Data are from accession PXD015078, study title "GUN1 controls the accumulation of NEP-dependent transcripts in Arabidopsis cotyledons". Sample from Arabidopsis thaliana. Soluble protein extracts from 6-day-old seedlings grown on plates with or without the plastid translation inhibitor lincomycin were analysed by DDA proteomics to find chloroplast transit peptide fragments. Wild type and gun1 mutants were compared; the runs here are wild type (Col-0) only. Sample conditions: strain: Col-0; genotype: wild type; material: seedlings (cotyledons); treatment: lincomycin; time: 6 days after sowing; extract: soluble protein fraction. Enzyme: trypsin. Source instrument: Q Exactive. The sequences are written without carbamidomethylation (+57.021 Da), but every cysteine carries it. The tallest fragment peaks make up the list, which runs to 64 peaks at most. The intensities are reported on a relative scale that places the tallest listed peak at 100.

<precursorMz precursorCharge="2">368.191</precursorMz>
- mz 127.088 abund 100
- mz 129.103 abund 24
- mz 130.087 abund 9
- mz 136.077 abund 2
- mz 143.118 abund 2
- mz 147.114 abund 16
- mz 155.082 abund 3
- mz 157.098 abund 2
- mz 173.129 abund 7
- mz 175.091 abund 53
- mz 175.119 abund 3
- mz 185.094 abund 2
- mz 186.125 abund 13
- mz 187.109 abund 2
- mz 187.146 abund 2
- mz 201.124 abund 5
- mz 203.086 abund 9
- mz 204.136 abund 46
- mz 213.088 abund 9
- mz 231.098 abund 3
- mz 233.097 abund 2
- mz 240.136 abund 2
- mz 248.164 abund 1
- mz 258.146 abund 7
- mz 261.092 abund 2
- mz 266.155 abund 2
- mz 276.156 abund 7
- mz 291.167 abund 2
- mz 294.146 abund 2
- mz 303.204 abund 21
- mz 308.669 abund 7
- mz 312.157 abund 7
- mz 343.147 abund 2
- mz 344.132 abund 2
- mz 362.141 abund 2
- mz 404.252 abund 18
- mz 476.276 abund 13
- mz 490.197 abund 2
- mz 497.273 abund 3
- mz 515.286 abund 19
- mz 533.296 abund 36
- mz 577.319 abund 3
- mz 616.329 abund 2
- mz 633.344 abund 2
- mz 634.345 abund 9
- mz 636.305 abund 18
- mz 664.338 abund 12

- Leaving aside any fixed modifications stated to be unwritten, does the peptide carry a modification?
  No, there is none to report.

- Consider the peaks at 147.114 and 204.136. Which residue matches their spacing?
  The gap equals 57.022 and corresponds to glycine (G), which has a residue mass of 57.021.

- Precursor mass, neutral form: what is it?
  The calculation (m/z − 1.00728) × 2 returns 734.367 Da.

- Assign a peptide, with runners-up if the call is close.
  AMETVGK - almost certain, 99%

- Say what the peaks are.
  a2 (175.091); y2 (204.136); y5 (533.296); y1-H2O (129.103); y3 (303.204); y5-H2O (515.286); y4 (404.252); y1 (147.114); y2-H2O (186.125); y6 (664.338); b2 (203.086); y1-NH3 (130.087); int ET-H2O (213.088); int TV-CO (173.129); y5-H2O++ (258.146); int TV (201.124); int ET (231.098); int ME (261.092); int MET-H2O (344.132); int MET (362.141); int ME-CO (233.097); y2-NH3 (187.109); int VG (157.098)

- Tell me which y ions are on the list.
  y1, y2, y3, y4, y5 and y6.

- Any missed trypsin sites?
  No missed cleavages.

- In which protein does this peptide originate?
  Chaperonin CPN60-like 1, mitochondrial (At2g33210, Q8L7B5), residues 196 to 202; the same sequence is also encoded elsewhere (other genes: 3).